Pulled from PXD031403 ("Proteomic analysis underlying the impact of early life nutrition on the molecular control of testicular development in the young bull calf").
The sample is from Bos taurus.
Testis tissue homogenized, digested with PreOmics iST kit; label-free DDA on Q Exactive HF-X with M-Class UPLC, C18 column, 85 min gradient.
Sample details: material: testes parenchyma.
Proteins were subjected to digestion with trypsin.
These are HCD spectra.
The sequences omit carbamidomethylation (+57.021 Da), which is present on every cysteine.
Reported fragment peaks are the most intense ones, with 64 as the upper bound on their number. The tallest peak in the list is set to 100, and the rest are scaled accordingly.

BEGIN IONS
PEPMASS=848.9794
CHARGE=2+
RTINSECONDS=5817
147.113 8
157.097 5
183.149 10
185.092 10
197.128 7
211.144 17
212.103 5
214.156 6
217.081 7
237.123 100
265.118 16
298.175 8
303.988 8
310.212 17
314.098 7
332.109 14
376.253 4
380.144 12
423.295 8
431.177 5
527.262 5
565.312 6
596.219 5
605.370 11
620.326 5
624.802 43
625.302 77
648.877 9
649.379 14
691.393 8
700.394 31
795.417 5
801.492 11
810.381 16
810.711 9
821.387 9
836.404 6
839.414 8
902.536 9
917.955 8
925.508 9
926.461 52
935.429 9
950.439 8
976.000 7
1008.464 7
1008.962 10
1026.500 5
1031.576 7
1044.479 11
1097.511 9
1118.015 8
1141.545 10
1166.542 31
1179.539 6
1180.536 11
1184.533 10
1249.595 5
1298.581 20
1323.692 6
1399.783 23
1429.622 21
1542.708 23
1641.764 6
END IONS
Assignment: SPLPGTLETPVPTFLK (confidence 85%)
Formula: C80H129N17O23; Calculated monoisotopic mass: 1695.9447 Da; Error: -0.3 ppm; Intensity explained: 15%; Backbone bonds with an ion: 7 of 15; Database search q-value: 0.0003; Protein: Nestin (NES, A0AAA9SDR8); Position in protein: 358-373; Organism: Bos taurus; Precursor neutral mass: 1695.944 Da; Specificity: one end was not made by the enzyme
Annotated peaks: 147.11 -> y1; 157.10 -> a2; 185.09 -> b2; 298.18 -> b3; 605.37 -> y5; 691.39 -> y13-H2O++; 700.39 -> y13++; 795.42 -> b8; 801.49 -> y7; 902.54 -> y8; 1031.58 -> y9; 1399.78 -> y13